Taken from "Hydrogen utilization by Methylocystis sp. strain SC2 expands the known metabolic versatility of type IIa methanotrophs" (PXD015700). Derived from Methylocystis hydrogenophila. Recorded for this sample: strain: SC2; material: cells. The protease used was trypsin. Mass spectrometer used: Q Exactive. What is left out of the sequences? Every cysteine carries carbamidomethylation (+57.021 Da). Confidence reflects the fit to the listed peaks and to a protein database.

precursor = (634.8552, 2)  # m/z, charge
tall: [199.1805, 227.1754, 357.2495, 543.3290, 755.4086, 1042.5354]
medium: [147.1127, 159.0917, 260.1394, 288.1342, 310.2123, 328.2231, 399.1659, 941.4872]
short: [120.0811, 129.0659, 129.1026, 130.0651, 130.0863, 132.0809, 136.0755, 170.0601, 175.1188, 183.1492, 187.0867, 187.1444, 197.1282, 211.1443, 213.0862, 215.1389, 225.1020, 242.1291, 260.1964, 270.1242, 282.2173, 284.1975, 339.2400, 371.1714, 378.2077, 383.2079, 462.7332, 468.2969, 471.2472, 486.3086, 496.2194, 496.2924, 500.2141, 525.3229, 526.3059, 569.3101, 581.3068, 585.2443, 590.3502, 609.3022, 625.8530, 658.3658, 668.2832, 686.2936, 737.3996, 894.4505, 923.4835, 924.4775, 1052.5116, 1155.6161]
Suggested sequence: LLTWPDWPLK (99%)
Mods: none | Explained intensity: 88% | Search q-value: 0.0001 | Residues whose order the peaks leave open: P5-D6
Ion assignments: y(1)-H2O 129.10, y(1)-NH3 130.09, y(1) 147.11, W immonium 159.09, int PL-CO 183.15, int LT-CO 187.14, int LT-H2O 197.13, a(2) 199.18, int PL 211.14, int PD 213.09, int LT 215.14, b(2) 227.18, int TW-CO 260.14, y(2) 260.20, int TW-H2O 270.12, int TW 288.13, b(3)-H2O 310.21, b(3) 328.22, y(3)-H2O 339.24, y(3) 357.25, y(6)++ 378.21, int WPD 399.17, y(7)-NH3++ 462.73, y(7)++ 471.25, int PDWP 496.22, b(4)-H2O 496.29, int TWPD 500.21, y(4)-NH3 526.31, y(4) 543.33, y(9)-H2O++ 569.31, int WPDW 585.24, int PDWPL 609.30, precursor-H2O++ 625.85, y(6)-H2O 737.40, y(6) 755.41, b(7)-H2O 894.45, y(7)-H2O 923.48, y(7) 941.49, y(8) 1042.54, y(9) 1155.62